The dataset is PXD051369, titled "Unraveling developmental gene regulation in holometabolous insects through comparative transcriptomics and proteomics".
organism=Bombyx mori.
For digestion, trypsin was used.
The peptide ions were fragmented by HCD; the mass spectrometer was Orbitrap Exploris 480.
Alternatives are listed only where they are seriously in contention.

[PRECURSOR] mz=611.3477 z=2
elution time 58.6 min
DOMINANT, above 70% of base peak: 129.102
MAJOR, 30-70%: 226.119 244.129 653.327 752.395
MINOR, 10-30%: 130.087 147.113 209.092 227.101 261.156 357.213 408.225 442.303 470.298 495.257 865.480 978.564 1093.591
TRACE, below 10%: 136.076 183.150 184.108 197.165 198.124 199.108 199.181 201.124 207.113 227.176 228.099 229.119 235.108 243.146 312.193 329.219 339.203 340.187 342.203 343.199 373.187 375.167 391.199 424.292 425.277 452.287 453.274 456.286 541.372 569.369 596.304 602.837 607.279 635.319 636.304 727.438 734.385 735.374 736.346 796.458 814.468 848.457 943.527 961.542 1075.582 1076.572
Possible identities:
#1 KDLIVGTSFNK 0.99
Modifications: none
Monoisotopic mass: 1220.6765 Da
Measured neutral mass: 1220.681 Da
Residues the ladder does not order: none
Fragment annotation:
mz,ion
129.10,y1-H2O
752.40,y7
653.33,y6
244.13,b2
226.12,b2-H2O
261.16,y2
357.21,b3
865.48,y8
1093.59,y10
442.30,a4
147.11,y1
978.56,y9
470.30,b4
495.26,y4
130.09,y1-NH3
227.10,b2-NH3
408.23,y3
339.20,b3-H2O
342.20,internal DLI
340.19,b3-NH3
541.37,a5
569.37,b5
596.30,y5
229.12,internal DL
735.37,y7-NH3
199.18,internal LI-CO
1076.57,y10-NH3
635.32,y6-H2O
814.47,b8
734.39,y7-H2O
961.54,b9
636.30,y6-NH3
227.18,internal LI
329.22,a3
1075.58,b10
796.46,b8-H2O
201.12,internal DL-CO
452.29,b4-H2O
243.15,y2-H2O
602.84,precursor-NH3²⁺
207.11,internal SF-CO
453.27,b4-NH3
391.20,y3-NH3
848.46,y8-NH3
235.11,internal SF
727.44,b7
943.53,b9-H2O